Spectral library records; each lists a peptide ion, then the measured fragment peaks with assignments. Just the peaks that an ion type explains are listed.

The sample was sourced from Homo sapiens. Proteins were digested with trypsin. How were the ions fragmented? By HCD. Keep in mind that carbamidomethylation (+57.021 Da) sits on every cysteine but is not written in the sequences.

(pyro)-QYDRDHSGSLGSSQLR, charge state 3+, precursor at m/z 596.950
-----
#1 [110.072, 16] immonium H
#2 [136.076, 25] immonium Y
#3 [175.119, 42] y1+
#4 [251.103, 24] internal YD-CO
#5 [279.098, 26] internal YD
#6 [399.663, 25] b6++
#7 [443.179, 20] b7++
#8 [462.683, 20] b8-H2O++
#9 [471.689, 20] b8++
#10 [506.200, 39] b9-H2O++
#11 [515.206, 28] b9++
#12 [590.326, 22] y5+
#13 [590.943, 29] precursor-H2O+++
#14 [647.347, 100] y6+
#15 [661.261, 19] b5+
#16 [760.432, 23] y7+
#17 [798.319, 17] b6+
#18 [847.464, 19] y8+
#19 [904.486, 26] y9+
#20 [991.521, 17] y10+
-----
Assignment confidence: 0.99

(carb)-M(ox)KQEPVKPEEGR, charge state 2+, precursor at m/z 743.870
-----
#1 [175.119, 5] y1+
#2 [232.141, 13] y2+
#3 [258.108, 11] internal QE
#4 [302.117, 11] b2-NH3+
#5 [319.144, 12] b2+
#6 [325.224, 9] internal PVK
#7 [361.184, 9] y3+
#8 [430.175, 11] b3-NH3+
#9 [447.202, 9] b3+
#10 [456.251, 10] y8++
#11 [511.768, 4] y9-H2O++
#12 [559.220, 5] b4-NH3+
#13 [576.246, 6] b4+
#14 [576.293, 6] y10-NH3++
#15 [584.802, 6] y10++
#16 [587.279, 59] y5+
#17 [648.850, 5] y11++
#18 [711.871, 11] precursor-CH4SO++
#19 [715.374, 18] y6+
#20 [735.358, 16] precursor-NH3++
#21 [911.495, 100] y8+
#22 [1022.523, 5] y9-H2O+
#23 [1040.538, 31] y9+
#24 [1151.572, 10] y10-NH3+
#25 [1168.597, 26] y10+
-----
Assignment confidence: 0.99

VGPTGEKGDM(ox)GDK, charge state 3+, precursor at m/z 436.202
-----
#1 [127.087, 35] internal GP-CO
#2 [129.102, 92] a2+
#3 [130.087, 35] y1-NH3+
#4 [147.113, 53] y1+
#5 [155.081, 19] internal GP
#6 [157.097, 50] b2+
#7 [159.076, 13] internal TG
#8 [171.113, 34] internal PT-CO
#9 [199.108, 18] internal PT
#10 [238.119, 17] internal GPT-H2O
#11 [256.129, 50] internal GPT
#12 [262.139, 17] y2+
#13 [319.160, 47] y3+
#14 [384.171, 15] y11+++
#15 [385.171, 20] internal PTGE
#16 [518.225, 39] y10-H2O++
#17 [527.233, 18] y10++
#18 [575.754, 32] y11++
#19 [604.265, 100] y12++
#20 [620.235, 18] y6-H2O+
#21 [766.340, 36] y7+
#22 [952.400, 48] y9+
#23 [1053.455, 20] y10+
-----
Assignment confidence: 0.99